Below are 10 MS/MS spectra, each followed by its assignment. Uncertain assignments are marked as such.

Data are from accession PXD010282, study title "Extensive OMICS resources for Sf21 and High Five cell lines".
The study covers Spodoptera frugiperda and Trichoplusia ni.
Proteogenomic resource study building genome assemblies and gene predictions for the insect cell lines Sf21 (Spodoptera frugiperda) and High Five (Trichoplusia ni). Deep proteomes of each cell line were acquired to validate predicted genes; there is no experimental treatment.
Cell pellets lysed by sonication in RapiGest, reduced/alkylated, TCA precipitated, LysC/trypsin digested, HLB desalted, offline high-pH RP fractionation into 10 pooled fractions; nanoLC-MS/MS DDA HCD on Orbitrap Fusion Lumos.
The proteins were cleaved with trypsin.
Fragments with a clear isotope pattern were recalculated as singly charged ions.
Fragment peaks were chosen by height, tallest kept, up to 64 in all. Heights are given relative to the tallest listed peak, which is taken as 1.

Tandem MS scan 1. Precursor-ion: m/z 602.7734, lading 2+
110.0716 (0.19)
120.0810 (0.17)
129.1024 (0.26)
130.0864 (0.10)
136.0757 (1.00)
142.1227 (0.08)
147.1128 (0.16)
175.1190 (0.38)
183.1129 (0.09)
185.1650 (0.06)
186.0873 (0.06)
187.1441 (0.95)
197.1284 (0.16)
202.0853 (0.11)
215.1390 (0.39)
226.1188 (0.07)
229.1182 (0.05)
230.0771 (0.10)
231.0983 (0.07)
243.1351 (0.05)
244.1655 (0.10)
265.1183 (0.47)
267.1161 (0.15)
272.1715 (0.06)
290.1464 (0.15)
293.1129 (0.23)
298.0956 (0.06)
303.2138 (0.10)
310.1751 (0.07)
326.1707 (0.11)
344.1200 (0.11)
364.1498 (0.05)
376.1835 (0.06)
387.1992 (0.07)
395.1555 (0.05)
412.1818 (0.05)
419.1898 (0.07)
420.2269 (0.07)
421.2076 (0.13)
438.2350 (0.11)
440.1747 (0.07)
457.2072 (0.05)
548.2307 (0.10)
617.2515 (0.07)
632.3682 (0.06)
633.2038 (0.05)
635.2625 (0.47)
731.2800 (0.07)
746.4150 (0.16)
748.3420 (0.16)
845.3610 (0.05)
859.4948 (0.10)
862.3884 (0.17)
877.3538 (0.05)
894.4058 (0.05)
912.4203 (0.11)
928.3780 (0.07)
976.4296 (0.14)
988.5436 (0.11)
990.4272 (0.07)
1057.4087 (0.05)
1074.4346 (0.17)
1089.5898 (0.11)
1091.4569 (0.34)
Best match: IN[Deamidated]NNLSEEDR [99%]
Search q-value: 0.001
Peak assignments:
| m/z | ion |
|---|---|
| 175.1190 | y1 |
| 290.1464 | y2 |
| 419.1898 | y3 |
| 548.2307 | y4 |
| 635.2625 | y5 |
| 748.3420 | y6 |
| 862.3884 | y7 |
| 976.4296 | y8 |
| 1091.4569 | y9 |
| 229.1182 | b2 |
| 457.2072 | b4 |
| 617.2515 | y5-H2O |
| 845.3610 | y7-NH3 |
| 1074.4346 | y9-NH3 |
| 440.1747 | b4-NH3 |
| 344.1200 | internal-N[Deamidated]NN |

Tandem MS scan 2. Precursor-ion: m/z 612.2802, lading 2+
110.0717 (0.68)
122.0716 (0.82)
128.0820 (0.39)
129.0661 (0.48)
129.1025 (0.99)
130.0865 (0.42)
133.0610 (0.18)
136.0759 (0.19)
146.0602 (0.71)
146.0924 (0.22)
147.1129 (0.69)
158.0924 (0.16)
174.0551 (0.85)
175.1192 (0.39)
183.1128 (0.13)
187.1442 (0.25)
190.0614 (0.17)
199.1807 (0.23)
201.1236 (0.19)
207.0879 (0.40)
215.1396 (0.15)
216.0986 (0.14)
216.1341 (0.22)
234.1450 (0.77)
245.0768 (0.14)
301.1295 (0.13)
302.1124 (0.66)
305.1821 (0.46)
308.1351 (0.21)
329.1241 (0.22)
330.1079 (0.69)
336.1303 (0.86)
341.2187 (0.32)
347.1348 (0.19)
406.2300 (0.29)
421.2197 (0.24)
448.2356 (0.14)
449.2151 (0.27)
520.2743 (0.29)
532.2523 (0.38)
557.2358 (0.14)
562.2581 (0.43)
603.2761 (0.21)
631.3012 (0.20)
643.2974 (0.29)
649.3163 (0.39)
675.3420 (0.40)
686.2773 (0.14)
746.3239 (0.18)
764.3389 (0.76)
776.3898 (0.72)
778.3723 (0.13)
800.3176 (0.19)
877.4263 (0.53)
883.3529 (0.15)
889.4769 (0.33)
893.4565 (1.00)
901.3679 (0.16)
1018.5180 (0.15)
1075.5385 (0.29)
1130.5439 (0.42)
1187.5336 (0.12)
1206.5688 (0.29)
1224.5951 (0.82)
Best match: QW[Dioxidation]LDENTASK [90%]
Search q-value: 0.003
Peak assignments:
| m/z | ion |
|---|---|
| 147.1129 | y1 |
| 234.1450 | y2 |
| 305.1821 | y3 |
| 406.2300 | y4 |
| 520.2743 | y5 |
| 649.3163 | y6 |
| 764.3389 | y7 |
| 877.4263 | y8 |
| 347.1348 | b2 |
| 129.1025 | y1-H2O |
| 130.0865 | y1-NH3 |
| 216.1341 | y2-H2O |
| 631.3012 | y6-H2O |
| 329.1241 | b2-H2O |
| 330.1079 | b2-NH3 |
| 557.2358 | b4-H2O |
| 686.2773 | b5-H2O |
| 800.3176 | b6-H2O |
| 901.3679 | b7-H2O |
| 603.2761 | precursor-H2O^2 |

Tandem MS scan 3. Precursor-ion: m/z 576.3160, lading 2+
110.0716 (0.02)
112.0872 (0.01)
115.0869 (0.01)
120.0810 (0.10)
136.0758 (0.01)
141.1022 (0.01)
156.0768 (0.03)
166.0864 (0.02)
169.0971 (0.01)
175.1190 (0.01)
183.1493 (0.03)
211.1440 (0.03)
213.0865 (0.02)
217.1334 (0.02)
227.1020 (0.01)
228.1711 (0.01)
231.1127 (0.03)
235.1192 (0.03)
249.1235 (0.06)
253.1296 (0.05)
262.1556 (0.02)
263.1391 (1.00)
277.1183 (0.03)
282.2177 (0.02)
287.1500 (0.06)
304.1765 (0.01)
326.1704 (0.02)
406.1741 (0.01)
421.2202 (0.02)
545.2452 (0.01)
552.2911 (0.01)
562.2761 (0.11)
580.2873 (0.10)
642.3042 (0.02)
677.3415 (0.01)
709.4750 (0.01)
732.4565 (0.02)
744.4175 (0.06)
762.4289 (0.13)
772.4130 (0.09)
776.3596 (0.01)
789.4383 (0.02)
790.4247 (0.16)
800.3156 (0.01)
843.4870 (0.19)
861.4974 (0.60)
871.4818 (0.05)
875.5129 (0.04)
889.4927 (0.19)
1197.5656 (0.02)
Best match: EFFRPLVPF [99%]
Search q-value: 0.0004
Peak assignments:
| m/z | ion |
|---|---|
| 166.0864 | y1 |
| 263.1391 | y2 |
| 875.5129 | y7 |
| 277.1183 | b2 |
| 580.2873 | b4 |
| 677.3415 | b5 |
| 790.4247 | b6 |
| 889.4927 | b7 |
| 406.1741 | b3-H2O |
| 562.2761 | b4-H2O |
| 772.4130 | b6-H2O |
| 871.4818 | b7-H2O |
| 249.1235 | a2 |
| 552.2911 | a4 |
| 762.4289 | a6 |
| 861.4974 | a7 |
| 183.1493 | internal-PL-CO |
| 211.1440 | internal-PL |
| 304.1765 | internal-FR |
| 112.0872 | immonium R-NH3 |
| 120.0810 | immonium F |

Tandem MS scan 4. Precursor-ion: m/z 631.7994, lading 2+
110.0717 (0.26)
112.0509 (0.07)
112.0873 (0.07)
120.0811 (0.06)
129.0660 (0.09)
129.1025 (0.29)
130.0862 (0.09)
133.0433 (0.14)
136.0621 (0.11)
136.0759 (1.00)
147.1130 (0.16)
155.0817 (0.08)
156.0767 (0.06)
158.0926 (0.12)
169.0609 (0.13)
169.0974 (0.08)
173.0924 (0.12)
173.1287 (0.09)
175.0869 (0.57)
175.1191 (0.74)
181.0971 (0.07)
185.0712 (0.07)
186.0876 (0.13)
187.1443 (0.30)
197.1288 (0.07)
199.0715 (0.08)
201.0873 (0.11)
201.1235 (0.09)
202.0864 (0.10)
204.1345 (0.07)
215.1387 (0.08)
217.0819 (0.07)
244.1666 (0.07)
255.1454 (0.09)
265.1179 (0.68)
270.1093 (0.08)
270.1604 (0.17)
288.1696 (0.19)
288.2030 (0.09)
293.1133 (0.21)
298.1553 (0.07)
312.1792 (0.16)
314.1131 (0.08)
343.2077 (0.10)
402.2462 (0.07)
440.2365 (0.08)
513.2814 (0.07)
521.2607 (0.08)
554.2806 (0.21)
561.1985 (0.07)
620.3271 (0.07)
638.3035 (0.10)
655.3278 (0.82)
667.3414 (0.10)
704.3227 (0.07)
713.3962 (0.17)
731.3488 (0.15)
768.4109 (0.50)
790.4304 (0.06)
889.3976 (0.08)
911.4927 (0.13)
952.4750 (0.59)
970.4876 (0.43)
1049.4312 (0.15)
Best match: YEW[Oxidation]LTNQHR [90%]
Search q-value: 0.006
Peak assignments:
| m/z | ion |
|---|---|
| 175.1191 | y1 |
| 312.1792 | y2 |
| 440.2365 | y3 |
| 554.2806 | y4 |
| 655.3278 | y5 |
| 768.4109 | y6 |
| 970.4876 | y7 |
| 293.1133 | b2 |
| 158.0926 | y1-NH3 |
| 638.3035 | y5-NH3 |
| 952.4750 | y7-H2O |
| 265.1179 | a2 |
| 187.1443 | internal-LT-CO |
| 197.1288 | internal-LT-H2O |
| 215.1387 | internal-LT |
| 110.0717 | immonium H |
| 112.0873 | immonium R-NH3 |
| 136.0759 | immonium Y |

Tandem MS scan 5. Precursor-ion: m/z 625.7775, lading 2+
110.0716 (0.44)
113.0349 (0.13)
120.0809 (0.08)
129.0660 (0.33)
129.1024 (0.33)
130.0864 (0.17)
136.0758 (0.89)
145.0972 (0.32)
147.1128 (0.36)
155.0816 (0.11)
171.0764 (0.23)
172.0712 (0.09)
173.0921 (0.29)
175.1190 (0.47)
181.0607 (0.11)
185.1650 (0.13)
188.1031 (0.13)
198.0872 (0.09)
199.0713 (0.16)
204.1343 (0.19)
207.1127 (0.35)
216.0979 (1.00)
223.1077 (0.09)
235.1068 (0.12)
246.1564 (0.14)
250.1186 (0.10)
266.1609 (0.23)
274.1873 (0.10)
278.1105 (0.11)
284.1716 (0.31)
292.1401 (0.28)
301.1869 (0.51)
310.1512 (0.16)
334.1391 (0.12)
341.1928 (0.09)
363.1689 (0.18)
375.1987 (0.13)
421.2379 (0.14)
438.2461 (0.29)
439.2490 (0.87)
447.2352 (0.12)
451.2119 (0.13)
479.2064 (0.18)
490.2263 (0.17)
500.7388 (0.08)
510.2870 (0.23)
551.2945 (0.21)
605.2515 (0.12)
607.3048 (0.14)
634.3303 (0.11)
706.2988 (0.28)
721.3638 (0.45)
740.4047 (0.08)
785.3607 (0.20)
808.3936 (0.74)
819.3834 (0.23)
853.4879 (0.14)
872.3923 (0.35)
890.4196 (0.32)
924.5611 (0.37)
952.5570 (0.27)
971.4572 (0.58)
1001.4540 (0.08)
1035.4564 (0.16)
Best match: TNYSSM[Oxidation]SW[Trp->Kynurenin]VR [90%]
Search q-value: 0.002
Peak assignments:
| m/z | ion |
|---|---|
| 175.1190 | y1 |
| 274.1873 | y2 |
| 551.2945 | y4 |
| 785.3607 | y6 |
| 872.3923 | y7 |
| 1035.4564 | y8 |
| 216.0979 | b2 |
| 447.2352 | y3-NH3 |
| 634.3303 | y5-CH4SO |
| 721.3638 | y6-CH4SO |
| 808.3936 | y7-CH4SO |
| 971.4572 | y8-CH4SO |
| 198.0872 | b2-H2O |
| 199.0713 | b2-NH3 |
| 188.1031 | a2 |
| 136.0758 | immonium Y |

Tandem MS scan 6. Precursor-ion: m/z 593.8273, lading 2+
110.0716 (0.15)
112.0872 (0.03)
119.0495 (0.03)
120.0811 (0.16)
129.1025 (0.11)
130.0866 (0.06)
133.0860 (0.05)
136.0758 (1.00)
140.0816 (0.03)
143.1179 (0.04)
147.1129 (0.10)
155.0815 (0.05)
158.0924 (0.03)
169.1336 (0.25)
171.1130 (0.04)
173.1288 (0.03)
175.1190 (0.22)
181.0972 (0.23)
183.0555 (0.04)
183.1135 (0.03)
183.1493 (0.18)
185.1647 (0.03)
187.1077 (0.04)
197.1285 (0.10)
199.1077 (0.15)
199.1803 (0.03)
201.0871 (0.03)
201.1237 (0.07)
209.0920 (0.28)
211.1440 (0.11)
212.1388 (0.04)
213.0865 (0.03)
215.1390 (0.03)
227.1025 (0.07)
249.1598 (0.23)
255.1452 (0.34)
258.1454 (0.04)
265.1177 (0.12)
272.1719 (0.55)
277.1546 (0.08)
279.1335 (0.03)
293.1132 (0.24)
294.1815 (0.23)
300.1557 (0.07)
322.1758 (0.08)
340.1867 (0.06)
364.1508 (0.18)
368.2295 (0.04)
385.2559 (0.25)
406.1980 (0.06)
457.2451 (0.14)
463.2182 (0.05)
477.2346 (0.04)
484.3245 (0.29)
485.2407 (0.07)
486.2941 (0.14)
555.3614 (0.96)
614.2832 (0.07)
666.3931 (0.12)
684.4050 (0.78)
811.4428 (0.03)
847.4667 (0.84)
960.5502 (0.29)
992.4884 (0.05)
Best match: EPIYEAVIPR [99%]
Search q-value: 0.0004
Peak assignments:
| m/z | ion |
|---|---|
| 175.1190 | y1 |
| 272.1719 | y2 |
| 385.2559 | y3 |
| 484.3245 | y4 |
| 555.3614 | y5 |
| 684.4050 | y6 |
| 847.4667 | y7 |
| 960.5502 | y8 |
| 227.1025 | b2 |
| 340.1867 | b3 |
| 158.0924 | y1-NH3 |
| 255.1452 | y2-NH3 |
| 368.2295 | y3-NH3 |
| 666.3931 | y6-H2O |
| 209.0920 | b2-H2O |
| 322.1758 | b3-H2O |
| 485.2407 | b4-H2O |
| 614.2832 | b5-H2O |
| 199.1077 | a2 |
| 143.1179 | internal-AV-CO |
| 171.1130 | internal-AV |
| 183.1493 | internal-PI-CO |
| 201.0871 | internal-EA |
| 211.1440 | internal-PI |
| 249.1598 | internal-IY-CO |
| 265.1177 | internal-YE-CO |
| 277.1546 | internal-IY |
| 293.1132 | internal-YE |
| 300.1557 | internal-EAV |
| 364.1508 | internal-YEA |
| 406.1980 | internal-IYE |
| 463.2182 | internal-YEAV |
| 477.2346 | internal-IYEA |
| 112.0872 | immonium R-NH3 |
| 136.0758 | immonium Y |

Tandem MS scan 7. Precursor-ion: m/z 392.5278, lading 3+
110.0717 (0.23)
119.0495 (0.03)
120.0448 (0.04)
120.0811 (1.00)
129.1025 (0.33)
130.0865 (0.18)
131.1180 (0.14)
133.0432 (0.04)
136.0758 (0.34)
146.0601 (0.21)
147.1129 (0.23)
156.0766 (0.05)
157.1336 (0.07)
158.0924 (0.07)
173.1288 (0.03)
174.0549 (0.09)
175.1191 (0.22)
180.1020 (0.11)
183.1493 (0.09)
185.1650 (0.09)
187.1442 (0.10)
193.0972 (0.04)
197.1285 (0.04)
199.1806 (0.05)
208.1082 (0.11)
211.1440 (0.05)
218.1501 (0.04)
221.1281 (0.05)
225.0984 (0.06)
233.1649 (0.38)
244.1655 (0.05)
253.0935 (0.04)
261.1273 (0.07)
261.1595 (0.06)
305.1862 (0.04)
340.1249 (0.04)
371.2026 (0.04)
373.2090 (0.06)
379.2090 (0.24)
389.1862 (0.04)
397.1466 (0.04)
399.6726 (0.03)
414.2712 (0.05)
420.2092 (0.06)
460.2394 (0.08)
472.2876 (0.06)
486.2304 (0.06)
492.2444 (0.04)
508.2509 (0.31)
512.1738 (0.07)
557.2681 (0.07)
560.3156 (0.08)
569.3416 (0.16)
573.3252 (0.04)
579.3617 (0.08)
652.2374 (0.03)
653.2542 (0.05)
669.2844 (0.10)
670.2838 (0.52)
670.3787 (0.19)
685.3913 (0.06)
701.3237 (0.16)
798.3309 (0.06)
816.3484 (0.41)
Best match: FIVN[Deamidated]GSHDSAK [99%]
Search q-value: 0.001
Peak assignments:
| m/z | ion |
|---|---|
| 147.1129 | y1 |
| 218.1501 | y2 |
| 420.2092 | y4 |
| 557.2681 | y5 |
| 701.3237 | y7 |
| 816.3484 | y8 |
| 261.1595 | b2 |
| 129.1025 | y1-H2O |
| 130.0865 | y1-NH3 |
| 798.3309 | y8-H2O |
| 399.6726 | y8-H2O^2 |
| 233.1649 | a2 |
| 340.1249 | internal-SHD |
| 397.1466 | internal-N[Deamidated]GSH |
| 110.0717 | immonium H |
| 120.0811 | immonium F |

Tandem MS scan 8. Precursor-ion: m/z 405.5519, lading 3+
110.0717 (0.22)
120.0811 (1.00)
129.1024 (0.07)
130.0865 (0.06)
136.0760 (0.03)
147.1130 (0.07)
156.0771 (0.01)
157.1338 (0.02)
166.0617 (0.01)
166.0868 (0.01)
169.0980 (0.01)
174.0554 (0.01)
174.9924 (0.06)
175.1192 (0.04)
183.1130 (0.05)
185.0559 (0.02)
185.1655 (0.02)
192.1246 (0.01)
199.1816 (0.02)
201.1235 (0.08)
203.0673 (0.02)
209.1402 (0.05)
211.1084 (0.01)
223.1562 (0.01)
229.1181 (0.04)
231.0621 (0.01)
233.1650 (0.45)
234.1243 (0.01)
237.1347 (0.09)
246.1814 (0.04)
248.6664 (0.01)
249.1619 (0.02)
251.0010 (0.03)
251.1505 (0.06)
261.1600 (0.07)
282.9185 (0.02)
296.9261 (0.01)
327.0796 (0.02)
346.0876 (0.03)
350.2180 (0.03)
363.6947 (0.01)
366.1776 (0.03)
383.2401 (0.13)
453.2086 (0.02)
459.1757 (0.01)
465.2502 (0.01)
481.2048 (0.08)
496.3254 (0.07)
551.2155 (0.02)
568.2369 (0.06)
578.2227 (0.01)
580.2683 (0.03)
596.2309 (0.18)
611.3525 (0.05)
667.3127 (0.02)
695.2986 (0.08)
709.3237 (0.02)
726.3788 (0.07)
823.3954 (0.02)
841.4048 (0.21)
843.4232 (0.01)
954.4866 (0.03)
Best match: LFLDDDLHVK [99%]
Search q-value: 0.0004
Peak assignments:
| m/z | ion |
|---|---|
| 147.1130 | y1 |
| 246.1814 | y2 |
| 383.2401 | y3 |
| 192.1246 | y3^2 |
| 496.3254 | y4 |
| 248.6664 | y4^2 |
| 611.3525 | y5 |
| 726.3788 | y6 |
| 363.6947 | y6^2 |
| 841.4048 | y7 |
| 954.4866 | y8 |
| 261.1600 | b2 |
| 129.1024 | y1-H2O |
| 130.0865 | y1-NH3 |
| 823.3954 | y7-H2O |
| 233.1650 | a2 |
| 201.1235 | internal-LD-CO |
| 203.0673 | internal-DD-CO |
| 209.1402 | internal-HV-CO |
| 223.1562 | internal-LH-CO |
| 229.1181 | internal-LD |
| 231.0621 | internal-DD |
| 237.1347 | internal-HV |
| 251.1505 | internal-LH |
| 346.0876 | internal-DDD |
| 350.2180 | internal-LHV |
| 366.1776 | internal-DLH |
| 459.1757 | internal-LDDD |
| 481.2048 | internal-DDLH |
| 110.0717 | immonium H |
| 120.0811 | immonium F |

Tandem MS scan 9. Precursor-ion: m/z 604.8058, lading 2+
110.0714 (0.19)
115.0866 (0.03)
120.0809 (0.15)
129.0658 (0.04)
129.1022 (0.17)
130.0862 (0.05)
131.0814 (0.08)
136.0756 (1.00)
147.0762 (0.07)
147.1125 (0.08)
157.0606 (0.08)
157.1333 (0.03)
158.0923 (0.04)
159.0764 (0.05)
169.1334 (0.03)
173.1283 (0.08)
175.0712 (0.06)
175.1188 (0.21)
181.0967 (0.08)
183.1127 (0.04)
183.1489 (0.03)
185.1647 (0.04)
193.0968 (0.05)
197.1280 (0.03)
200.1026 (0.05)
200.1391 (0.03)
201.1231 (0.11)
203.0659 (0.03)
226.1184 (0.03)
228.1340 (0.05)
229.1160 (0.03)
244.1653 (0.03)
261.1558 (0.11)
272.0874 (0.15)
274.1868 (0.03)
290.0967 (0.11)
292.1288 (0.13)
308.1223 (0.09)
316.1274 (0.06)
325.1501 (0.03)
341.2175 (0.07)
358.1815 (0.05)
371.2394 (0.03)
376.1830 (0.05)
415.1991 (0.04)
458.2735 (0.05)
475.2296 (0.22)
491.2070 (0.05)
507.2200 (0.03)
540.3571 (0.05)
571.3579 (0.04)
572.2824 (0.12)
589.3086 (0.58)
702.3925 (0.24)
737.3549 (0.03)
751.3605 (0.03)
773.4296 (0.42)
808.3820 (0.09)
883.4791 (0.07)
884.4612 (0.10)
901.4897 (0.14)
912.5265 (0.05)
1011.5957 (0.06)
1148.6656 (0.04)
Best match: SGYQALPW[Dioxidation]VR [90%]
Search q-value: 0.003
Peak assignments:
| m/z | ion |
|---|---|
| 175.1188 | y1 |
| 274.1868 | y2 |
| 589.3086 | y4 |
| 702.3925 | y5 |
| 773.4296 | y6 |
| 901.4897 | y7 |
| 308.1223 | b3 |
| 507.2200 | b5 |
| 158.0923 | y1-NH3 |
| 475.2296 | y3-NH3 |
| 572.2824 | y4-NH3 |
| 884.4612 | y7-NH3 |
| 200.1026 | internal-QA |
| 292.1288 | internal-YQ |
| 316.1274 | internal-PW[Dioxidation] |
| 415.1991 | internal-PW[Dioxidation]V |
| 136.0756 | immonium Y |

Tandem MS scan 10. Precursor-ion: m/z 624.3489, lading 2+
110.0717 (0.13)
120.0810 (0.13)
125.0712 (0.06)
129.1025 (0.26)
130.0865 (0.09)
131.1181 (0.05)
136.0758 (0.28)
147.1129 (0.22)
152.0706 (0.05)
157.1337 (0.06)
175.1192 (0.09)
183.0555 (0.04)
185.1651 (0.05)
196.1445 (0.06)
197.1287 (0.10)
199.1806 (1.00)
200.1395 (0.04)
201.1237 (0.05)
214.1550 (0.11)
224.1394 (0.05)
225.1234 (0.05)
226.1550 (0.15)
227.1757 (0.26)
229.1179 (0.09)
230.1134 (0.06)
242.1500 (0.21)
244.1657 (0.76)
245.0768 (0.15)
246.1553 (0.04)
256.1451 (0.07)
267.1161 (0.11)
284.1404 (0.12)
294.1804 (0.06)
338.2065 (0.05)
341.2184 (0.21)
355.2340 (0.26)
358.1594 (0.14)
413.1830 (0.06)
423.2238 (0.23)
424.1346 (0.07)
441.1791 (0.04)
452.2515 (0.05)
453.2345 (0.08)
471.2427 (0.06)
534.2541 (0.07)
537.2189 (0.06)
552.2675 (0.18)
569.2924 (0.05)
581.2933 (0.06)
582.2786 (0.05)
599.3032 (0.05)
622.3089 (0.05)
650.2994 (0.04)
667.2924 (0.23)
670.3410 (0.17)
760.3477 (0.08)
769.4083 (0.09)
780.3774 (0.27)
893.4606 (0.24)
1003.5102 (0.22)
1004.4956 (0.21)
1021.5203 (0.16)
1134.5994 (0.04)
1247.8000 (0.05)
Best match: unassigned